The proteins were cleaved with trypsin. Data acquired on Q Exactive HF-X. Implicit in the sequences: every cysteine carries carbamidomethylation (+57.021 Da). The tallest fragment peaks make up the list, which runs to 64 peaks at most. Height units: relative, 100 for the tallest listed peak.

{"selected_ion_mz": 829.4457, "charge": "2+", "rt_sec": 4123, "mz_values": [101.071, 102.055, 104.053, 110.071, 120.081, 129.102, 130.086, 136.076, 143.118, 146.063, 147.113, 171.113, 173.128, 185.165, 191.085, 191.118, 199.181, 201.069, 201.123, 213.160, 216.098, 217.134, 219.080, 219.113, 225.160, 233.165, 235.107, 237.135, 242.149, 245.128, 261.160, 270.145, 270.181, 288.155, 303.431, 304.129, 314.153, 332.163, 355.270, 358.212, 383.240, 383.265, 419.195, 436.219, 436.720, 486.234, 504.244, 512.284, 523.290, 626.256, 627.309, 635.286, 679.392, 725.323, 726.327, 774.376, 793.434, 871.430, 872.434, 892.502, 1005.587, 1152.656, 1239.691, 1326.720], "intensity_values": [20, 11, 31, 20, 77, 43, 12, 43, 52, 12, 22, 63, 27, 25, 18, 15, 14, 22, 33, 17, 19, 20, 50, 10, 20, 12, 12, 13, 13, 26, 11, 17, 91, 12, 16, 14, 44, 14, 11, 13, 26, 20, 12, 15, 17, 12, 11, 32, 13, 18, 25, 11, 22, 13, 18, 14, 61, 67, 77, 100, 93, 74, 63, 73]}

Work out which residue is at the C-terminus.
Phenylalanine, i.e. F.

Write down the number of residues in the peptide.
The peptide is 14 residues long.

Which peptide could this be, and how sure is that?
MSLSSFIVNRPFLF (near certain)

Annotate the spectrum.
892.502 (y7); 1005.587 (y8); 120.081 (imm(F)); 1152.656 (y9); 1326.720 (y11); 1239.691 (y10); 793.434 (y6); 219.080 (b2); 314.153 (b3-H2O); 201.123 (internal SL); 104.053 (imm(M)); 173.128 (internal SL-CO); 245.128 (internal PF); 185.165 (internal IV-CO); 201.069 (b2-H2O); 679.392 (y5); 217.134 (internal PF-CO); 191.085 (a2); 213.160 (internal IV); 270.145 (internal SLS-H2O); 332.163 (b3); 358.212 (internal PFL); 523.290 (y4); 235.107 (internal SF); 419.195 (b4); 288.155 (internal SLS); 261.160 (y2-H2O); 635.286 (b6-H2O)

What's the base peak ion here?
You are looking at y7 at m/z 892.502, which corresponds to the last 7 residues (VNRPFLF), charge 1+.

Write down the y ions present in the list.
y4, y5, y6, y7, y8, y9, y10 and y11.

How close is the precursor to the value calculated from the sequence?
Since the calculated m/z is 829.4422, the error works out to +4.3 ppm.